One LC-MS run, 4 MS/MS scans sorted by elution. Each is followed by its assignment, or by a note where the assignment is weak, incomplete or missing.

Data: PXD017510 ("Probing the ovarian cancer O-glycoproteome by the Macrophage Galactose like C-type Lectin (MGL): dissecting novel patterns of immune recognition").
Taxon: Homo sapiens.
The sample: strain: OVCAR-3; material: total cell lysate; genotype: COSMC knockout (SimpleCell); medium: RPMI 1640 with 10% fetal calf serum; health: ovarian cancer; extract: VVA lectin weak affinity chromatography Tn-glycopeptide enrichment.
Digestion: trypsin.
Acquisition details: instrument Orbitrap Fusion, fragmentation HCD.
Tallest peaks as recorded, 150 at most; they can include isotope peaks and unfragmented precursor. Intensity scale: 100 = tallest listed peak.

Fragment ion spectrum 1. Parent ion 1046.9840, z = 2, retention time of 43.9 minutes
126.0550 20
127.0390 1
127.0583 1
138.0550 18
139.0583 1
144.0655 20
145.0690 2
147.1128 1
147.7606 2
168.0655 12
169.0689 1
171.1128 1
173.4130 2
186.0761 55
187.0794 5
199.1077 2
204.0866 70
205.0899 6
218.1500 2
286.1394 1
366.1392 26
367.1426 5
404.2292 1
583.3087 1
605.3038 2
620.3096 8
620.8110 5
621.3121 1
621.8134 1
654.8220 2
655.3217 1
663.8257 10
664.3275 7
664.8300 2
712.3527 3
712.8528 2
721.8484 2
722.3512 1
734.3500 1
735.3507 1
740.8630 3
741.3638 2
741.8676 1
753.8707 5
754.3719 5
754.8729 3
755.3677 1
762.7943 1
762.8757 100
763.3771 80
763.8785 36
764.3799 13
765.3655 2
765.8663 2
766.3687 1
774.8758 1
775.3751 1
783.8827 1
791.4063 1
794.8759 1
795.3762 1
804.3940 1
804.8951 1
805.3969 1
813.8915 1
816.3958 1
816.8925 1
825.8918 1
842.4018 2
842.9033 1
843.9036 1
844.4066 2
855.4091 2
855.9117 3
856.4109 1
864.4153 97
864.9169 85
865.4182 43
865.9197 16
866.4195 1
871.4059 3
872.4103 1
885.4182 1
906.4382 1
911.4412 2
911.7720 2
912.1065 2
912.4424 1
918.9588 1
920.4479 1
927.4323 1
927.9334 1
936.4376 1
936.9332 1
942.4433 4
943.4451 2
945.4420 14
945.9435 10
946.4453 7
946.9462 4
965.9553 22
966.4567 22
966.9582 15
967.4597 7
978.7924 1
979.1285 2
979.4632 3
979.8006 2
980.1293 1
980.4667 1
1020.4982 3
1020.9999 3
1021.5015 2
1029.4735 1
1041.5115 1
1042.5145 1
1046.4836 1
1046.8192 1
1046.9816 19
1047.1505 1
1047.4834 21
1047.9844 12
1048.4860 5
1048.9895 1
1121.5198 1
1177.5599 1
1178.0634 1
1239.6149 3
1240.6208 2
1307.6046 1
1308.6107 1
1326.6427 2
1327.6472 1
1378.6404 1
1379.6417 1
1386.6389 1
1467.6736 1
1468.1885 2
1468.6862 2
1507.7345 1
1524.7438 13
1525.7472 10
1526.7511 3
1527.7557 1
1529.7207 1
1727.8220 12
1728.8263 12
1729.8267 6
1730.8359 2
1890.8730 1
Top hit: TPSPTVAHESNWAK and O-linked sugar of composition HexNAc2Hex1 (+568.212 Da), position not fixed by the fragments (confidence 90%)
Interpreted peaks: 218.15 -> y2 | 404.23 -> y3 | 605.30 -> y5 | 734.35 -> y6 | 871.41 -> y7 | 942.44 -> y8 | 1239.61 -> y11 | 620.31 -> y11++ | 1326.64 -> y12 | 663.83 -> y12++ | 712.35 -> y13++ | 199.11 -> b2 | 286.14 -> b3 | 583.31 -> b6 | 1307.60 -> b12 | 654.82 -> y12-H2O++ | 171.11 -> a2 | 138.06 -> HexNAc fragment oxonium | 144.07 -> HexNAc fragment oxonium | 168.07 -> HexNAc-2H2O oxonium | 186.08 -> HexNAc-H2O oxonium | 204.09 -> HexNAc oxonium | 366.14 -> HexHexNAc oxonium | 762.88 -> Y0++ | 864.42 -> Y1++ | 1524.74 -> Y0 | 1727.82 -> Y1 | 1046.98 -> precursor++ | 139.06 -> HexNAc fragment oxonium iso1 | 145.07 -> HexNAc fragment oxonium iso1 | 169.07 -> HexNAc-2H2O oxonium iso1 | 187.08 -> HexNAc-H2O oxonium iso1 | 205.09 -> HexNAc oxonium iso1 | 367.14 -> HexHexNAc oxonium iso1 | 620.81 -> y11++ iso1 | 621.31 -> y11++ iso2 | 621.81 -> y11++ iso3 | 655.32 -> y12-H2O++ iso1 | 664.33 -> y12++ iso1 | 664.83 -> y12++ iso2 | 712.85 -> y13++ iso1 | 735.35 -> y6 iso1 | 763.38 -> Y0++ iso1 | 763.88 -> Y0++ iso2 | 764.38 -> Y0++ iso3 | 864.92 -> Y1++ iso1 | 865.42 -> Y1++ iso2 | 865.92 -> Y1++ iso3 | 872.41 -> y7 iso1 | 943.45 -> y8 iso1 | 1047.48 -> precursor++ iso1 | 1047.98 -> precursor++ iso2 | 1048.49 -> precursor++ iso3 | 1240.62 -> y11 iso1 | 1308.61 -> b12 iso1 | 1327.65 -> y12 iso1 | 1525.75 -> Y0 iso1 | 1526.75 -> Y0 iso2 | 1527.76 -> Y0 iso3 | 1728.83 -> Y1 iso1 | 1729.83 -> Y1 iso2 | 1730.84 -> Y1 iso3

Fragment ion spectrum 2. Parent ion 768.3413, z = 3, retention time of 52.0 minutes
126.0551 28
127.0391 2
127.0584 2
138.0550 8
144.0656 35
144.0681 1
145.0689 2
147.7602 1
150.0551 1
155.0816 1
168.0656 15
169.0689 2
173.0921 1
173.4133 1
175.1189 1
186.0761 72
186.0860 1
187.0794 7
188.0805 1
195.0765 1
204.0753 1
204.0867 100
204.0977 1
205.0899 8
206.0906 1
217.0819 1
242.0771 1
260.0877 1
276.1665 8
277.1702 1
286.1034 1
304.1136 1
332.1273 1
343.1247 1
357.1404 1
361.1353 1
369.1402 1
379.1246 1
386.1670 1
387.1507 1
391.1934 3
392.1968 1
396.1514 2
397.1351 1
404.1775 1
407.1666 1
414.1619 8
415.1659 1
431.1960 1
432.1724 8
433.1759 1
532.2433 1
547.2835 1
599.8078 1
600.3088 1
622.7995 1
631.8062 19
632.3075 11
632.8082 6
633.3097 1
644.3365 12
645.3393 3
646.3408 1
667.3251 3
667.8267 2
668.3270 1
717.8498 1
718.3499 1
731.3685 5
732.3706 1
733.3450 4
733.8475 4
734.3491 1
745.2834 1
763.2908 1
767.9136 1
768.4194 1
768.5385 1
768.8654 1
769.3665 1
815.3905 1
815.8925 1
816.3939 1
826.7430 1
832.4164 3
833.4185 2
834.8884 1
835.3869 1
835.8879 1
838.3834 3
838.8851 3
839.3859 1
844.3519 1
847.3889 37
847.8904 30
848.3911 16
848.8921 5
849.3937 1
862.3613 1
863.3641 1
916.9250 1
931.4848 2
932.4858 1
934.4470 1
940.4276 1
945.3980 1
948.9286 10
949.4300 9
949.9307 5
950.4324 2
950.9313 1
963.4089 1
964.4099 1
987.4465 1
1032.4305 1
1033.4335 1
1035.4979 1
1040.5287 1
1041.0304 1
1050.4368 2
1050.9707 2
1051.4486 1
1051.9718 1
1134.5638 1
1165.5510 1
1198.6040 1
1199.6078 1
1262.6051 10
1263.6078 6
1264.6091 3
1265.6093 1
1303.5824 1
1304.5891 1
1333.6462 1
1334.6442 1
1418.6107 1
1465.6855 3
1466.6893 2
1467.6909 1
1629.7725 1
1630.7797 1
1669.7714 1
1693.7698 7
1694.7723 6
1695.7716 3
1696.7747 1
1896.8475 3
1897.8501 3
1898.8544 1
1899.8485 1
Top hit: GSDTAPSM[Oxidation]VTSPGVDTR with O-linked sugar of composition HexNAc3 (+609.238 Da); the site is not settled (confidence 90%)
Interpreted peaks: 276.17 -> y2 | 391.19 -> y3 | 644.34 -> y6 | 731.37 -> y7 | 832.42 -> y8 | 931.48 -> y9 | 1262.61 -> y12 | 631.81 -> y12++ | 667.33 -> y13++ | 717.85 -> y14++ | 361.14 -> b4 | 432.17 -> b5 | 862.36 -> b9 | 963.41 -> b10 | 1050.44 -> b11 | 815.39 -> y8-NH3 | 1198.60 -> y12-CH4SO | 599.81 -> y12-CH4SO++ | 343.12 -> b4-H2O | 414.16 -> b5-H2O | 1032.43 -> b11-H2O | 404.18 -> a5 | 138.06 -> HexNAc fragment oxonium | 144.07 -> HexNAc fragment oxonium | 168.07 -> HexNAc-2H2O oxonium | 186.08 -> HexNAc-H2O oxonium | 204.09 -> HexNAc oxonium | 847.39 -> Y0++ | 948.93 -> Y1++ | 1693.77 -> Y0 | 1896.85 -> Y1 | 155.08 -> int PG | 173.09 -> int TA | 217.08 -> int DT | 286.10 -> int SDT-H2O | 304.11 -> int SDT | 332.13 -> int PSM[Oxidation] | 431.20 -> int PSM[Oxidation]V | 532.24 -> int PSM[Oxidation]VT | 145.07 -> HexNAc fragment oxonium iso1 | 169.07 -> HexNAc-2H2O oxonium iso1 | 187.08 -> HexNAc-H2O oxonium iso1 | 188.08 -> HexNAc-H2O oxonium iso2 | 205.09 -> HexNAc oxonium iso1 | 277.17 -> y2 iso1 | 392.20 -> y3 iso1 | 415.17 -> b5-H2O iso1 | 433.18 -> b5 iso1 | 600.31 -> y12-CH4SO++ iso1 | 632.31 -> y12++ iso1 | 632.81 -> y12++ iso2 | 633.31 -> y12++ iso3 | 645.34 -> y6 iso1 | 646.34 -> y6 iso2 | 667.83 -> y13++ iso1 | 668.33 -> y13++ iso2 | 718.35 -> y14++ iso1 | 732.37 -> y7 iso1 | 816.39 -> y8-NH3 iso1 | 833.42 -> y8 iso1 | 847.89 -> Y0++ iso1 | 848.39 -> Y0++ iso2 | 848.89 -> Y0++ iso3 | 863.36 -> b9 iso1 | 932.49 -> y9 iso1 | 949.43 -> Y1++ iso1 | 949.93 -> Y1++ iso2 | 950.43 -> Y1++ iso3 | 964.41 -> b10 iso1 | 1033.43 -> b11-H2O iso1 | 1051.45 -> b11 iso1 | 1199.61 -> y12-CH4SO iso1 | 1263.61 -> y12 iso1 | 1264.61 -> y12 iso2 | 1265.61 -> y12 iso3 | 1694.77 -> Y0 iso1 | 1695.77 -> Y0 iso2 | 1696.77 -> Y0 iso3 | 1897.85 -> Y1 iso1 | 1898.85 -> Y1 iso2 | 1899.85 -> Y1 iso3

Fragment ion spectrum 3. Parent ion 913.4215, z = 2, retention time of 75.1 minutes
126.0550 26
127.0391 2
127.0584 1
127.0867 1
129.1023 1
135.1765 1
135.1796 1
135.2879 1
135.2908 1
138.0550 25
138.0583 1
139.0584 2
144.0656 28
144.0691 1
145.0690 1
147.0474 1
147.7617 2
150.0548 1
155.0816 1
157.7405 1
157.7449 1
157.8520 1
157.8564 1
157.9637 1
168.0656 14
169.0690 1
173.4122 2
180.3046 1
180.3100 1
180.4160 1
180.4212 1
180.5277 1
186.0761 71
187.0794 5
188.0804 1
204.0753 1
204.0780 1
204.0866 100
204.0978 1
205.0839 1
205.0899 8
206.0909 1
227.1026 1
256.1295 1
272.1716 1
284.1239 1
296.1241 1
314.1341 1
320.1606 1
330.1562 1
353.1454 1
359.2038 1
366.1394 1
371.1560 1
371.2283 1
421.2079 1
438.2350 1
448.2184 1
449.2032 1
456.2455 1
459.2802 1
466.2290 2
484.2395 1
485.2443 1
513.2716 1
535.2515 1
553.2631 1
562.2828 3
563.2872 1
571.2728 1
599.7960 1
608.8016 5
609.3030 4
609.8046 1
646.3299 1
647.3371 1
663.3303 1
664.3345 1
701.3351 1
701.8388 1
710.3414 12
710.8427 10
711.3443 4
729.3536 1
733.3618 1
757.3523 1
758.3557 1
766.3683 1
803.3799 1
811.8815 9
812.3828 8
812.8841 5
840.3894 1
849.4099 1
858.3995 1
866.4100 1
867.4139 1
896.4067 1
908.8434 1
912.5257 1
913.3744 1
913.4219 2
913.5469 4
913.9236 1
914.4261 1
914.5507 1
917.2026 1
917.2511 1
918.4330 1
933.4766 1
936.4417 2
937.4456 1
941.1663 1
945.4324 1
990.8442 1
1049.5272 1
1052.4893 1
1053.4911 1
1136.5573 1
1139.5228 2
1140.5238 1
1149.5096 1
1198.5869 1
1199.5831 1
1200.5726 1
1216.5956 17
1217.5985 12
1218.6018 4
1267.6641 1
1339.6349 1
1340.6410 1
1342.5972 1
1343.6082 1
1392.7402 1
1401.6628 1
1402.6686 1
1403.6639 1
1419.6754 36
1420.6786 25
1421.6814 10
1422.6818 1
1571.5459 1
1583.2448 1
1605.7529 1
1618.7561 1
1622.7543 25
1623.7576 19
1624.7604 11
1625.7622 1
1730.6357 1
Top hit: no peptide assigned

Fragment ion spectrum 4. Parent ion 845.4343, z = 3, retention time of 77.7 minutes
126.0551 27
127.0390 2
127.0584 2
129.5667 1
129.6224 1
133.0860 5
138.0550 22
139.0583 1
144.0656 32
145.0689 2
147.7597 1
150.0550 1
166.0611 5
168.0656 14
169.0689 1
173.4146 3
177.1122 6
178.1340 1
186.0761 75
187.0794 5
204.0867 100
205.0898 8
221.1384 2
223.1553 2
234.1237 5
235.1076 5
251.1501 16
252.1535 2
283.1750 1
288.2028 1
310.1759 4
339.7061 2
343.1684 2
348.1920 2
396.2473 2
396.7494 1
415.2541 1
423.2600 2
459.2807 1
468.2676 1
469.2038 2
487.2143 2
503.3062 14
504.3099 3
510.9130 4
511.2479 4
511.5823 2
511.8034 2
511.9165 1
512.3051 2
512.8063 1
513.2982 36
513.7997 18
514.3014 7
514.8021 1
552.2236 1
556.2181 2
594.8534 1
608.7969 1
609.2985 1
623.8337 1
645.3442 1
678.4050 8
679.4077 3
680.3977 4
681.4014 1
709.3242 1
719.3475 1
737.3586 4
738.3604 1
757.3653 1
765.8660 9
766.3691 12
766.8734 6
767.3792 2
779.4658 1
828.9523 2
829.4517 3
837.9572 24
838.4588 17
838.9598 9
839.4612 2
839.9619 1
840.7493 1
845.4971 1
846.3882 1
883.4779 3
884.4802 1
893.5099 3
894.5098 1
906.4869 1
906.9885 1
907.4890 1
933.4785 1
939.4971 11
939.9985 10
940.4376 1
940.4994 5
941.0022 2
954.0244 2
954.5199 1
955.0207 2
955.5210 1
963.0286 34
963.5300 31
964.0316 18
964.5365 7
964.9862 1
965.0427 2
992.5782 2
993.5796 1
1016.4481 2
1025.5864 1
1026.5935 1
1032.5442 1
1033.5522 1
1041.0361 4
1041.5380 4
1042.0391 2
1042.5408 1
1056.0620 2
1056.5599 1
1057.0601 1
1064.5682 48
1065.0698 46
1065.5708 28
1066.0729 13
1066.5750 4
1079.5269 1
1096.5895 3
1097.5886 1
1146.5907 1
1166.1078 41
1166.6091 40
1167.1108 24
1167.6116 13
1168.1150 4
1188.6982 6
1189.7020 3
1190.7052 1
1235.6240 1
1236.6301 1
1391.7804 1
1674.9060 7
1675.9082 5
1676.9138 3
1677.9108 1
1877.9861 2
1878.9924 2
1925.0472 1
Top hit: IHPSSNTPVVNVGTVIYK with O-linked sugar of composition HexNAc3 (+609.238 Da) (unlocalised) (confidence 90%)
Interpreted peaks: 310.18 -> y2 | 423.26 -> y3 | 680.40 -> y6 | 779.47 -> y7 | 893.51 -> y8 | 992.58 -> y9 | 1188.70 -> y11 | 1674.91 -> y16 | 837.96 -> y16++ | 906.49 -> y17++ | 251.15 -> b2 | 737.36 -> b7 | 933.48 -> b9 | 1032.54 -> b10 | 1146.59 -> b11 | 828.95 -> y16-H2O++ | 223.16 -> a2 | 138.06 -> HexNAc fragment oxonium | 144.07 -> HexNAc fragment oxonium | 168.07 -> HexNAc-2H2O oxonium | 186.08 -> HexNAc-H2O oxonium | 204.09 -> HexNAc oxonium | 963.03 -> Y0++ | 1064.57 -> Y1++ | 487.21 -> int PSSNT | 139.06 -> HexNAc fragment oxonium iso1 | 145.07 -> HexNAc fragment oxonium iso1 | 169.07 -> HexNAc-2H2O oxonium iso1 | 187.08 -> HexNAc-H2O oxonium iso1 | 205.09 -> HexNAc oxonium iso1 | 252.15 -> b2 iso1 | 681.40 -> y6 iso1 | 738.36 -> b7 iso1 | 829.45 -> y16-H2O++ iso1 | 838.46 -> y16++ iso1 | 838.96 -> y16++ iso2 | 839.46 -> y16++ iso3 | 894.51 -> y8 iso1 | 906.99 -> y17++ iso1 | 907.49 -> y17++ iso2 | 963.53 -> Y0++ iso1 | 964.03 -> Y0++ iso2 | 964.54 -> Y0++ iso3 | 993.58 -> y9 iso1 | 1033.55 -> b10 iso1 | 1065.07 -> Y1++ iso1 | 1065.57 -> Y1++ iso2 | 1066.07 -> Y1++ iso3 | 1189.70 -> y11 iso1 | 1190.71 -> y11 iso2 | 1675.91 -> y16 iso1 | 1676.91 -> y16 iso2 | 1677.91 -> y16 iso3